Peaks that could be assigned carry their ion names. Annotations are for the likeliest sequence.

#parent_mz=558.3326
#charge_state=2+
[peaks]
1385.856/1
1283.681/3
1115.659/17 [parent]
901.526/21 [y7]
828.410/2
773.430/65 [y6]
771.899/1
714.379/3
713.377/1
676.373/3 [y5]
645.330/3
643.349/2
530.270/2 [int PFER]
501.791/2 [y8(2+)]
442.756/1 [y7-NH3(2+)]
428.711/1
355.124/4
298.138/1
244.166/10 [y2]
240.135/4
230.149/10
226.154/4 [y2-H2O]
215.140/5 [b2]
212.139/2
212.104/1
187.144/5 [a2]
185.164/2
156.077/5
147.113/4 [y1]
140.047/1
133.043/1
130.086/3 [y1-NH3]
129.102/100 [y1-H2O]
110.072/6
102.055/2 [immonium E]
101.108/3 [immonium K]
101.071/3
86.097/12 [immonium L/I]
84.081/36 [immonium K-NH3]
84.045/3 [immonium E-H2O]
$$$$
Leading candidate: LTKPFERPK (99%)
Calculated mass: 1114.6499 Da; Precursor mass error: +0.7 ppm; Share of listed intensity explained: 83%; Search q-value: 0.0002; Precursor neutral mass: 1114.651 Da; Order not shown by the fragments: F5-R7

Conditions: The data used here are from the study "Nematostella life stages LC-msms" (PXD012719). In terms of species, the sample is from Nematostella vectensis. Proteolysis was carried out with trypsin. Acquisition instrument: Q Exactive. The software merged each recognised isotope cluster into one peak at charge 1.